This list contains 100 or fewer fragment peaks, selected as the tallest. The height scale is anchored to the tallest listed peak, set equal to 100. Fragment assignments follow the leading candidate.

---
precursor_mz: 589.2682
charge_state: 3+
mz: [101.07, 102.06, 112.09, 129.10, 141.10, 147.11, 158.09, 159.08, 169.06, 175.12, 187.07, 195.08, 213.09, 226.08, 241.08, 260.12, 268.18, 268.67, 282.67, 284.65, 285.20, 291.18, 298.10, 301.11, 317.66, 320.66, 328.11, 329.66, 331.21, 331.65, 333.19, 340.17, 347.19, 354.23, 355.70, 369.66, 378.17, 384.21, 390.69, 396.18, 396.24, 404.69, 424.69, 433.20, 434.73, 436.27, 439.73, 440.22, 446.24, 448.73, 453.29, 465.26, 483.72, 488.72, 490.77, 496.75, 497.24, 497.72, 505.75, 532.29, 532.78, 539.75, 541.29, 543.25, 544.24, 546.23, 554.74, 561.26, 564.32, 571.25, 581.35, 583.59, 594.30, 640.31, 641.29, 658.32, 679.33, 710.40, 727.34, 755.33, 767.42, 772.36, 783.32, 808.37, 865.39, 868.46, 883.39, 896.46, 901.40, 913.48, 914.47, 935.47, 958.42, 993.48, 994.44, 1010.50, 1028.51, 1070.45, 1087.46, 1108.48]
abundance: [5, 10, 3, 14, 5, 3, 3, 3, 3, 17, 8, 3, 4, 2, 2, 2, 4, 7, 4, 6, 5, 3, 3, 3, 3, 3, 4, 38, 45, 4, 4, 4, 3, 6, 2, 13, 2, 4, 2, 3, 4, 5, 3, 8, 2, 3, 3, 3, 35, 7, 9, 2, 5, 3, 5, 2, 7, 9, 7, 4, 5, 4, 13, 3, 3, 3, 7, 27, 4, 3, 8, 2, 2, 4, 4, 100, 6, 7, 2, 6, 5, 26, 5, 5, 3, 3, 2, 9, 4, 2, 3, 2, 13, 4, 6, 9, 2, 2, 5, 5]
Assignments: 175.12 [y1 +R], 331.21 [y3 +GV], 446.24 [y4 +D], 561.26 [y5 +D], 658.32 [y6 +P], 329.66 [y6^2+], 772.36 [y7 +N], 901.40 [y8 +E], 958.42 [y9 +G], 1087.46 [y10 +E], 544.24 [y10^2+], 285.20 [b2 +KR], 679.33 [b5 +S(ph)VQ], 340.17 [b5^2+], 808.37 [b6 +E], 404.69 [b6^2+], 865.39 [b7 +G], 433.20 [b7^2+], 994.44 [b8 +E], 497.72 [b8^2+], 1108.48 [b9 +N], 554.74 [b9^2+], 158.09 [y1-NH3], 543.25 [y5-H2O], 640.31 [y6-H2O], 641.29 [y6-NH3], 320.66 [y6-H2O^2+], 755.33 [y7-NH3], 378.17 [y7-NH3^2+], 883.39 [y8-H2O], 268.18 [b2-NH3], 354.23 [b3-H3PO4], 453.29 [b4-H3PO4], 581.35 [b5-H3PO4], 291.18 [b5-H3PO4^2+], 331.65 [b5-NH3^2+], 710.40 [b6-H3PO4], 355.70 [b6-H3PO4^2+], 396.18 [b6-NH3^2+], 767.42 [b7-H3PO4], 384.21 [b7-H3PO4^2+], 424.69 [b7-NH3^2+], 896.46 [b8-H3PO4], 448.73 [b8-H3PO4^2+], 1010.50 [b9-H3PO4], 505.75 [b9-H3PO4^2+], 546.23 [b9-NH3^2+], 583.59 [prec-NH3^3+], 159.08 [EG-CO internal], 169.06 [EG-H2O internal], 187.07 [EG internal], 213.09 [PD internal], 301.11 [GEN internal], 328.11 [PDD internal], 101.07 [immonium Q], 102.06 [immonium E], 112.09 [immonium R-NH3]
Top hit: KRS(ph)VQEGENPDDGVR (99%)
PTMs: phosphorylation on S3
Calculated mass: 1764.7792 Da
Error: +2.0 ppm
Share of listed intensity explained: 75%
Cleavages seen: 10 of 14
Protein: RNA-binding protein 34 (RBM34, P42696)
Position in protein: 12-26
Species: Homo sapiens

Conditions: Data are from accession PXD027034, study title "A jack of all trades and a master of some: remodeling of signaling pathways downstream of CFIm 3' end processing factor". Biological source: Homo sapiens. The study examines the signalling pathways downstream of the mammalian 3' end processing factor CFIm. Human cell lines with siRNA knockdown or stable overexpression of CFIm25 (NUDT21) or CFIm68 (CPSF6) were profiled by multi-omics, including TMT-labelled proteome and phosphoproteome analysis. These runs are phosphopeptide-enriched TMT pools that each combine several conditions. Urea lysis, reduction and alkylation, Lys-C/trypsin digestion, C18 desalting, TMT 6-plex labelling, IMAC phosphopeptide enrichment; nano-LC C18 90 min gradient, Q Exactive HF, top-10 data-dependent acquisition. Experimental condition: material: cultured cells (cell line). Source instrument: Q Exactive HF.